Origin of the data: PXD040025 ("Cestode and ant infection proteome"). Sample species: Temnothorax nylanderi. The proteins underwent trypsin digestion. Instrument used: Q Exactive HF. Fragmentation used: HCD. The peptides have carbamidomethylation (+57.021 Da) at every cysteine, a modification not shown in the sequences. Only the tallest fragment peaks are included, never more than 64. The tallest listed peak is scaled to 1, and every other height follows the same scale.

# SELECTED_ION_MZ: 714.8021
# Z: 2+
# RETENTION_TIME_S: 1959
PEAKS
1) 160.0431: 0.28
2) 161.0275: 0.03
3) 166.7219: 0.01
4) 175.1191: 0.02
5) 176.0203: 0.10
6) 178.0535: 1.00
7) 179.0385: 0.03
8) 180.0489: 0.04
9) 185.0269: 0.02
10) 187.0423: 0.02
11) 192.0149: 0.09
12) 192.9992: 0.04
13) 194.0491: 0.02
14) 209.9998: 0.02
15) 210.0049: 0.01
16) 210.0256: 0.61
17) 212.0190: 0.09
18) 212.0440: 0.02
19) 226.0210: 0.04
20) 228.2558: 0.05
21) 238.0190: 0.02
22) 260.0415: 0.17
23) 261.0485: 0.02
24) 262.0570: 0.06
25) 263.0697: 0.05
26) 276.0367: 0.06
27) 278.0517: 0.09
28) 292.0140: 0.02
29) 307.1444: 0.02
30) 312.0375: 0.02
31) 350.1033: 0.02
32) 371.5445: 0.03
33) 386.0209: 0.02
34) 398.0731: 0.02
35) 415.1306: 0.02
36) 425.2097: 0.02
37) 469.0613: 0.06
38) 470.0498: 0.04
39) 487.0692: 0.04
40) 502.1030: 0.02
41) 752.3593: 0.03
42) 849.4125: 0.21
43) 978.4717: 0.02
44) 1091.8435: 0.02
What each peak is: 175.1191 [y_1]; 263.0697 [b_2]; 350.1033 [b_3]; 425.2097 [y_7++]; 752.3593 [y_6]; 849.4125 [y_7]
Best match: M(+15.99)DSTEPPYSETR, high, 90%
PTMs: oxidation on M1
Elemental formula: C58H89N15O25S
Precursor mass error: +1.5 ppm
Explained intensity: 9%
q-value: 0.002
Observed mass: 1427.590 Da
Order not fixed by the main ion series: M1-D2, T4-E5, P7-T11